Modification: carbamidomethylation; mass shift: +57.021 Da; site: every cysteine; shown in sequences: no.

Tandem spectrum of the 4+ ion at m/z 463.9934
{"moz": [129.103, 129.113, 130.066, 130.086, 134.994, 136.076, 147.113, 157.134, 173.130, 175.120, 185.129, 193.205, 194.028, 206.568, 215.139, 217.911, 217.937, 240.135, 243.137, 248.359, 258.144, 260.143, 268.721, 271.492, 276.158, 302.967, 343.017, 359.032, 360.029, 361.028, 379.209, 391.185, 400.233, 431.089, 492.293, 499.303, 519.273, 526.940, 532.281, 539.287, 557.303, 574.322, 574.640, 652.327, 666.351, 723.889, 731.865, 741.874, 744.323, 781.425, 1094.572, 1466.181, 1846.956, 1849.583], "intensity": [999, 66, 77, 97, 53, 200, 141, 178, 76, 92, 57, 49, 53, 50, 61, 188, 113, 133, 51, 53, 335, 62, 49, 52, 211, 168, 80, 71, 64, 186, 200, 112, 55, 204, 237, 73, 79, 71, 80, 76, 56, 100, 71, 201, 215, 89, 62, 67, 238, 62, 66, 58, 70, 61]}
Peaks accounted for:
  147.11 y1 +K
  276.16 y2 +E
  391.19 y3 +D
  519.27 y4 +K
  666.35 y5 +F
  1094.57 y8 +EWL
  574.64 y13³⁺
  260.14 b2 +MK
  129.10 y1-H2O
  130.09 y1-NH3
  258.14 y2-H2O
  130.07 y2-NH3²⁺
  731.87 y11-H2O²⁺
First choice: MKLEEKEWLFKDEK
Estimated probability: 99%
Formula: C85H133N19O25S; Mass error: +0.2 ppm; From protein: Ankyrin repeat domain-containing protein 11 (ANKRD11, Q6UB99); Location: 703-716; Observed mass: 1851.944 Da; Residues whose order the peaks leave open: L3-K6, E7-L9

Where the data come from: Source organism: Homo sapiens. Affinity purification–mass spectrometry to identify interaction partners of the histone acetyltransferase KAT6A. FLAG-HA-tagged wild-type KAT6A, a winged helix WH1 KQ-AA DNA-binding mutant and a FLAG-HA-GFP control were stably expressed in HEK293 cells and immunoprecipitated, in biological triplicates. Experimental condition: strain: HEK293; material: cells; extract: FLAG immunoprecipitation. Digestion: trypsin. Acquisition: HCD on Q Exactive HF.